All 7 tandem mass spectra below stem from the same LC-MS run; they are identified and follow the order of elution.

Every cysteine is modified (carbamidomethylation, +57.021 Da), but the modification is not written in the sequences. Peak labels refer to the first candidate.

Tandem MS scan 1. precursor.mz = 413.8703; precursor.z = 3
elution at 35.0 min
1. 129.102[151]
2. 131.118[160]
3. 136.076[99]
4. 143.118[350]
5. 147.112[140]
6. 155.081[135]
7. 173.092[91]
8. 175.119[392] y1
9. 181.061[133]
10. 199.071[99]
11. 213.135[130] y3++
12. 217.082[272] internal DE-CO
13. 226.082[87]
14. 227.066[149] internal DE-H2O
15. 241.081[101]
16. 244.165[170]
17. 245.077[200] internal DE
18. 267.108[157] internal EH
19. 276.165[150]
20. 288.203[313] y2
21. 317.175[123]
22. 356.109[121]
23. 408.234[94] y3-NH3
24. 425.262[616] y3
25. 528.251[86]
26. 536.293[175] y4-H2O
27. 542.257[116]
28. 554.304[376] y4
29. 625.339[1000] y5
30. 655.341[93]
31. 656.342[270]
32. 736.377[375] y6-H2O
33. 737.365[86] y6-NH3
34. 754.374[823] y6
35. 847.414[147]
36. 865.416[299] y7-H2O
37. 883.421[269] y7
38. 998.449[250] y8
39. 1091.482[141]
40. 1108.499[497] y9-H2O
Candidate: IQDEEAEHIR (confidence 99%)
Mass error: -0.0 ppm
Share of listed intensity explained: 69%
From protein: Uncharacterized protein (g.16850, A0A1B6FCE2)
Precursor neutral mass: 1238.589 Da

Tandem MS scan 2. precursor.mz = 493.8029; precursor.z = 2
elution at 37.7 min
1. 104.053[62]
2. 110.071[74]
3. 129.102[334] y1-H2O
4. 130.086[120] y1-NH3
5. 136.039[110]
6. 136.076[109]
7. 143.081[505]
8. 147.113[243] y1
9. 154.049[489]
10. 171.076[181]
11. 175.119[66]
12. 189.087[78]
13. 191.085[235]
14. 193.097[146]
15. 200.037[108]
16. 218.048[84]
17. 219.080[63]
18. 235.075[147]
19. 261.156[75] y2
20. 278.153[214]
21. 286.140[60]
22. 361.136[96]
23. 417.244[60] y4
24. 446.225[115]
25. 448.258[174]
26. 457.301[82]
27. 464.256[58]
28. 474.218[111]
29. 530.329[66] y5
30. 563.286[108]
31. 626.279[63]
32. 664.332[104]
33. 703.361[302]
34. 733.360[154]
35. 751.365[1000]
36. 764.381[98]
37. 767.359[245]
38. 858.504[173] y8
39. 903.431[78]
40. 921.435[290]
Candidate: KSQILGVNK (confidence 90%)
Mass error: -0.8 ppm
Share of listed intensity explained: 16%
Precursor neutral mass: 985.591 Da
Probable second peptide in the scan: SM(+15.99)STDGLMK/2 at m/z 493.22, with b2 235.075, y2 278.153, y4 448.258, y5 563.286, y6 664.332, y7 751.365

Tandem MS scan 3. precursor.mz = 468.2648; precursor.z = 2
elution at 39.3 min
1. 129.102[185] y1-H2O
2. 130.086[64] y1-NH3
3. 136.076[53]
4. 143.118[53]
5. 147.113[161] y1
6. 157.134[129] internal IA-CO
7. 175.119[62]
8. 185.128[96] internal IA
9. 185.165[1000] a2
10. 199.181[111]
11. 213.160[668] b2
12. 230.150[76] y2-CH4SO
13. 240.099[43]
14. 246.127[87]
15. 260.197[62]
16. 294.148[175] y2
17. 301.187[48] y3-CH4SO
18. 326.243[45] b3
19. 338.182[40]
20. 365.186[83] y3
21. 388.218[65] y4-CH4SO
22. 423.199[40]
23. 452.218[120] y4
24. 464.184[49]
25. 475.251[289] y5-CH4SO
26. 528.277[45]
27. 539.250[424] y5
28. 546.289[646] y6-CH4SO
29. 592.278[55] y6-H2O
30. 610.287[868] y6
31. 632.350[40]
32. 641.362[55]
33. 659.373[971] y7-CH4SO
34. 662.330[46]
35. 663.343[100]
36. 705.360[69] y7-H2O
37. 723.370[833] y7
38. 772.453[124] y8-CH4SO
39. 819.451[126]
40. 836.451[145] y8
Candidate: VLIASSAM(+15.99)K (confidence 99%)
Mass error: -0.8 ppm
Share of listed intensity explained: 88%
From protein: Succinate--CoA ligase [ADP-forming] subunit beta, mitochondrial (g.31321, A0A1B6FWG5)
Precursor neutral mass: 934.515 Da

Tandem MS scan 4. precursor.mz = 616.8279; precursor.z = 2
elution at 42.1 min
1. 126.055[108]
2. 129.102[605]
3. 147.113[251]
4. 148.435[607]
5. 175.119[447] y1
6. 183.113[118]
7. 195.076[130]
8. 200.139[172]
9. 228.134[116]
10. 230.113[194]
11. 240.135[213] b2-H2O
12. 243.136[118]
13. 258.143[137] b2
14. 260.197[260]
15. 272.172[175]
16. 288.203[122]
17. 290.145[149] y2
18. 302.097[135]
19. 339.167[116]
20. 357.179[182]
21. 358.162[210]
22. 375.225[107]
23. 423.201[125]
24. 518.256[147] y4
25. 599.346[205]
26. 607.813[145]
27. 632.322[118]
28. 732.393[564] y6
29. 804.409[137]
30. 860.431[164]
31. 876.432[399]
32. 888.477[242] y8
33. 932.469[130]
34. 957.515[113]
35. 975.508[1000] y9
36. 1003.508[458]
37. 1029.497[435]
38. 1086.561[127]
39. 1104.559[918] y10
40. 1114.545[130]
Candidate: KESGVTIVEDR (confidence 99%)
Mass error: +0.3 ppm
Share of listed intensity explained: 37%
From protein: ODAD1 central coiled coil region domain-containing protein (g.31973, A0A1B6H0E5)
Precursor neutral mass: 1231.641 Da

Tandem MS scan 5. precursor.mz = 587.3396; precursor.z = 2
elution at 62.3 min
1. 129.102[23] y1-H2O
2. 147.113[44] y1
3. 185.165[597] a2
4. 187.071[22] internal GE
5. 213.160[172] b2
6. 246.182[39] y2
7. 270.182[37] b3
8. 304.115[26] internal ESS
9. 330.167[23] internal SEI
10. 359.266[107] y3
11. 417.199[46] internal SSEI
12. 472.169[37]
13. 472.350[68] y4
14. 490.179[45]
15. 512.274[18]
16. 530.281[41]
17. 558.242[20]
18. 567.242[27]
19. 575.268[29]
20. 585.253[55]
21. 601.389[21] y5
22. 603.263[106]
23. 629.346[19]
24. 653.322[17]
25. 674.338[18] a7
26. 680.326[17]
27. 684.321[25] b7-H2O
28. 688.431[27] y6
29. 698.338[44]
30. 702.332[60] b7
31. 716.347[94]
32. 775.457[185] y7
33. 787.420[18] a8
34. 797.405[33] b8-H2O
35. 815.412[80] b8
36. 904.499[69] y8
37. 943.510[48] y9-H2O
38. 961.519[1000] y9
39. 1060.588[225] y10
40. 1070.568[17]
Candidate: IVGESSEILVK (confidence 99%)
Mass error: -0.5 ppm
Share of listed intensity explained: 84%
From protein: Uncharacterized protein (g.16097, A0A1B6G5A7)
Precursor neutral mass: 1172.665 Da

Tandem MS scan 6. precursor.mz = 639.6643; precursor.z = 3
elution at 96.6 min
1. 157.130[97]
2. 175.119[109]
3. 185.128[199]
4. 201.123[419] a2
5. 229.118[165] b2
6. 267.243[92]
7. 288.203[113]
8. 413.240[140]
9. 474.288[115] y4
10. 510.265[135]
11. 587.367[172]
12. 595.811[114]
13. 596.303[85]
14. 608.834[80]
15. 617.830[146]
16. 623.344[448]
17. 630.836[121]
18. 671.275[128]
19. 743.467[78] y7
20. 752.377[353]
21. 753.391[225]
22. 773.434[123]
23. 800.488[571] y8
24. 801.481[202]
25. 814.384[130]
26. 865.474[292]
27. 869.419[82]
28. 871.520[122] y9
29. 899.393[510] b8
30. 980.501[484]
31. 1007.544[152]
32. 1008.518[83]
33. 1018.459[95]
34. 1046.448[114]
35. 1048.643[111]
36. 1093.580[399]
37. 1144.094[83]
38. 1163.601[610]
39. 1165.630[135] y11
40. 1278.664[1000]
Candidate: DLGIHSEM(+15.99)FAGGVIDLVK (confidence 90%)
Mass error: -0.1 ppm
Share of listed intensity explained: 24%
Precursor neutral mass: 1915.971 Da

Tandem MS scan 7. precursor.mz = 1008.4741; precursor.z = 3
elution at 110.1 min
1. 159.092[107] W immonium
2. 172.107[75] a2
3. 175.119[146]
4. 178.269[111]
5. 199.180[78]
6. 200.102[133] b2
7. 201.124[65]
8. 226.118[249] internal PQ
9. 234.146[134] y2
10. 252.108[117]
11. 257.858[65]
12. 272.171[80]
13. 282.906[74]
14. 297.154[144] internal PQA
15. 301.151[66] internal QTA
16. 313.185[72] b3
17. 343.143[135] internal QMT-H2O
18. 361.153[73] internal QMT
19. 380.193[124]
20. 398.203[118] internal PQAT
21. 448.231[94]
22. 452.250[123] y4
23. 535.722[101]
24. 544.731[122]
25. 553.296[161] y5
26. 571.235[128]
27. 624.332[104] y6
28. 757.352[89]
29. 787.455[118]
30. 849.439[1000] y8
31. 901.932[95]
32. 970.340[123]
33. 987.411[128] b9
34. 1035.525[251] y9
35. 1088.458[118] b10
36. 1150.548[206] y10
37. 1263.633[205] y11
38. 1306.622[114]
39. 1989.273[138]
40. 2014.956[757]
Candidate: QAIDDDSNQTAQMTAAVLDWPQATFASK (confidence 90%)
Mass error: +0.9 ppm
Share of listed intensity explained: 57%
From protein: Electron transfer flavoprotein subunit beta (g.14212, A0A1B6F3Z7)
Precursor neutral mass: 3022.400 Da

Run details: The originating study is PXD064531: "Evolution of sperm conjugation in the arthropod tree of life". The study traces how sperm conjugation evolved across arthropods and uses comparative proteomics of spermatostyles (sperm conjugate structures) from true bugs to test for molecular convergence with beetles. Spermatostyles pooled from several males were prepared in two replicate samples per species, each split into four gel slices. Experimental condition: organism: Cuerna striata; material: spermatostyles (pooled from several males); extract: SDS-PAGE gel slice, in-gel tryptic digest; fraction: gel slice 3. Proteolysis: trypsin. MS/MS acquired on Orbitrap Fusion Lumos.